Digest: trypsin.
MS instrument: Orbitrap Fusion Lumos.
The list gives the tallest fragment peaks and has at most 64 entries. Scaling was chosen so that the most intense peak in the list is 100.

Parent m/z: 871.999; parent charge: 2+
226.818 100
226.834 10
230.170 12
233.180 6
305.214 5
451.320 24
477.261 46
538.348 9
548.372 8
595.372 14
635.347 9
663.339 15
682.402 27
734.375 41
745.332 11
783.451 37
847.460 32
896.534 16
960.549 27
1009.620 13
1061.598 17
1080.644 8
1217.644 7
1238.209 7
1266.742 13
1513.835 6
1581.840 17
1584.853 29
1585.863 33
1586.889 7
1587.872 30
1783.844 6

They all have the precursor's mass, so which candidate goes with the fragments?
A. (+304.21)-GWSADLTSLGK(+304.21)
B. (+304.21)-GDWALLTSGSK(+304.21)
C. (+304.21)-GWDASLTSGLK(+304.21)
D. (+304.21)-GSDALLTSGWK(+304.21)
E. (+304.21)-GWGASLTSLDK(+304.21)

(+304.21)-GDWALLTSGSK(+304.21), labeled B. How many b and y ions match? 2 for A, 15 for B, 5 for C, 1 for D and 1 for E.

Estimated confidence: high
Assignments: 305.214 is intact tag; 451.320 is y1; 477.261 is b2; 538.348 is y2; 595.372 is y3; 635.347 is a3; 663.339 is b3; 682.402 is y4; 734.375 is b4; 783.451 is y5; 847.460 is b5; 896.534 is y6; 960.549 is b6; 1009.620 is y7; 1061.598 is b7; 1080.644 is y8; 1266.742 is y9